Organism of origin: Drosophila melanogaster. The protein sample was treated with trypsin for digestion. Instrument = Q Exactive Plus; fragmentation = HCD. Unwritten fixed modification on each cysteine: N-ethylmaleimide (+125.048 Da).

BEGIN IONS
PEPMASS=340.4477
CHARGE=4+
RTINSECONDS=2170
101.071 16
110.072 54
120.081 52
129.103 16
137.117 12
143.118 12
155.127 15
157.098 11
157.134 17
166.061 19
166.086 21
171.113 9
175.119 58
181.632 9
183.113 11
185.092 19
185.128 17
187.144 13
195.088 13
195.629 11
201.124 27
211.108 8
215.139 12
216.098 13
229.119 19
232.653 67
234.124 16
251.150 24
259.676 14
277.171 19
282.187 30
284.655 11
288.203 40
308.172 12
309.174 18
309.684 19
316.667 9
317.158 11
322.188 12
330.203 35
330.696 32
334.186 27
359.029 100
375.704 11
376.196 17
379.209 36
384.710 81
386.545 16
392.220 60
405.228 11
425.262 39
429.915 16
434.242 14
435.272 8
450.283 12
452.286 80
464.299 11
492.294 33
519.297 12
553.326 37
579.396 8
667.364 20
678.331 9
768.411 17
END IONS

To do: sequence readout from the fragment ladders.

Neutral mass 1357.762 Da (precursor m/z 340.4477, 4+).

y series | from C-terminus | start H2O + H+ (19.018):
y1 175.119: +156.101 = R
y2 288.203: +113.084 = L/I
y3 425.262: +137.059 = H
y4 553.326: +128.064 = Q
y5 667.364: +114.038 = N
y6 768.411: +101.047 = T
Interval from the last y ion to the full peptide (MH+): 590.36 = an unread stretch

b ions in order from the N-terminus, measured from a proton (1.007):
b2 185.128: +184.121 = tentatively A + L/I, order unknown
b3 322.188: +137.060 = H
b4 379.209: +57.021 = G
b5 492.294: +113.085 = L/I

From b 492.294, y 768.411 and the neutral mass: 99.07 = V

Together the steps give {184.121}HGLVTNQHLR, with each open stretch written as its mass. L stands for leucine or isoleucine, which have the same mass.

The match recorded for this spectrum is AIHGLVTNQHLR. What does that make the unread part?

184.121: AI, 184.121 by calculation
Peptide mass: 1357.758 Da (calculated).

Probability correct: 0.99
Peak assignments:
immonium Q 101.071
immonium H 110.072
int GL-28 143.118
a2 157.134
int GL 171.113
y1 175.119
int VT-18 183.113
b2 185.128
int HG 195.088
int VT 201.124
int TN 216.098
int IH 251.150
y2 288.203
int IHG 308.172
b3 322.188
y5^2 334.186
y6-18^2 375.704
y6-17^2 376.196
b4 379.209
y6^2 384.710
y10^3 392.220
y3 425.262
y11^3 429.915
y7^2 434.242
a5 464.299
b5 492.294
y9^2 519.297
y4 553.326
y5 667.364
y6 768.411